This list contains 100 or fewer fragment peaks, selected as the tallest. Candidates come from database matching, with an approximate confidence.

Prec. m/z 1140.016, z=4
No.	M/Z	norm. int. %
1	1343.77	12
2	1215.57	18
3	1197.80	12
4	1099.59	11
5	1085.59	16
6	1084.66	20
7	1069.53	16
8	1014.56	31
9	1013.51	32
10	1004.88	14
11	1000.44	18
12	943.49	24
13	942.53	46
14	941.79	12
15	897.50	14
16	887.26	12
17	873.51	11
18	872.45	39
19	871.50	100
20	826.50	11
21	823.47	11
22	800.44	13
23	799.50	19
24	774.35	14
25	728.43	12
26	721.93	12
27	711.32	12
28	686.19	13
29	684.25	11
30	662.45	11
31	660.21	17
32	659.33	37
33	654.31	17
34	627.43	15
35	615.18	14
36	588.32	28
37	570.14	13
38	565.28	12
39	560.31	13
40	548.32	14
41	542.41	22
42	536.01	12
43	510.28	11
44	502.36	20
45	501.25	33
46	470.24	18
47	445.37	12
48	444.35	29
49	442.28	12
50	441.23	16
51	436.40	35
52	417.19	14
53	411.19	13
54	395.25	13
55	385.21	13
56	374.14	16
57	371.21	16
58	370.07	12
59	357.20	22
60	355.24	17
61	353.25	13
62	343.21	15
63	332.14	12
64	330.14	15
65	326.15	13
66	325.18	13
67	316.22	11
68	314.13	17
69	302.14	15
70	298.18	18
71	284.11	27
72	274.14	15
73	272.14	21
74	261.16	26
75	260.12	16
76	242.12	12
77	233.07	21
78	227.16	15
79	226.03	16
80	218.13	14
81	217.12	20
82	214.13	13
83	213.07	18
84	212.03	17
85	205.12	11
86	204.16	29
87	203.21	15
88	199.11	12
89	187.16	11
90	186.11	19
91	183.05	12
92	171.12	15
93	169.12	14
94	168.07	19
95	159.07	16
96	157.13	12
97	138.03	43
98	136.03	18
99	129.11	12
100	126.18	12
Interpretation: unknown
Measured neutral mass: 4556.035 Da

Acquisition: The sample was sourced from Mus musculus. MS used: Orbitrap Fusion Lumos. Fragment tolerance: 0.5 m/z.